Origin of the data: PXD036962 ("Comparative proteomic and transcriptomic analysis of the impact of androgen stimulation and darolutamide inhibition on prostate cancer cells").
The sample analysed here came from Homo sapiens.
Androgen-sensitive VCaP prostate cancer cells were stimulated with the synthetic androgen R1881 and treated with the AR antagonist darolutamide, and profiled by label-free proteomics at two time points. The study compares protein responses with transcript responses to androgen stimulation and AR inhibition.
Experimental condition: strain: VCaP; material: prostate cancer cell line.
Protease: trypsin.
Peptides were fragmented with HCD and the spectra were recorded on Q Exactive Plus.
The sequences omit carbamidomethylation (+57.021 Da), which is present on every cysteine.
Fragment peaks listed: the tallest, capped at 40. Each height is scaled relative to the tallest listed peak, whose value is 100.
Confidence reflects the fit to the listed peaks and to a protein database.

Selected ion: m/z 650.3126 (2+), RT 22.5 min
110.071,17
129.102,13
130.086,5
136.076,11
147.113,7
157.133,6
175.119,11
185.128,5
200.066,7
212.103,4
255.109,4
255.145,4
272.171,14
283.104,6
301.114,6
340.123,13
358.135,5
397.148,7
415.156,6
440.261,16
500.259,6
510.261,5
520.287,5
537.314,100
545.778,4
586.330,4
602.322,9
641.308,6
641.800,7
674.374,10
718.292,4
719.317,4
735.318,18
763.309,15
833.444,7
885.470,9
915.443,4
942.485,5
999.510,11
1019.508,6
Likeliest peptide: (fo)-GGGTGGPNHPPAPR - 80%
Precursor neutral mass: 1298.611 Da
Labelled peaks: imm. H 110.071; y(1) 175.119; b(3) 200.066; internal-PN 212.103; y(2)-NH3 255.145; y(2) 272.171; b(4)-H2O 283.104; b(4) 301.114; b(5)-H2O 340.123; b(5) 358.135; b(6)-H2O 397.148; b(6) 415.156; y(4) 440.261; y(10)++ 500.259; y(5)-NH3 520.287; y(5) 537.314; precursor-H2O++ 641.308; precursor-NH3++ 641.800; y(6) 674.374; a(9) 735.318; b(9) 763.309; y(8) 885.470; y(9) 942.485; y(10) 999.510